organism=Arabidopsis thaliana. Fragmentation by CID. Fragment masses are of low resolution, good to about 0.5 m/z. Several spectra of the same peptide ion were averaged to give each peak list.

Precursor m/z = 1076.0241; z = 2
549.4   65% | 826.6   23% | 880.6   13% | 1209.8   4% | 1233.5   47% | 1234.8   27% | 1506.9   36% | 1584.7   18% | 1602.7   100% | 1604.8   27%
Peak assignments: 1602.7 -> y16+; 549.4 -> b4+; 1233.5 -> y13-H3PO4+; 1584.7 -> y16-H2O+; 826.6 -> y17-H3PO4++
Proposed peptide: [+28.0313]-LFLFPSSPISGGFGSEGS[+79.9663]TK[+28.0313]
Conf.: 0.35
Other possibilities: [+28.0313]-LFLFPSSPISGGFGSEGST[+79.9663]K[+28.0313], probability 0.20
The fragments leave the site open.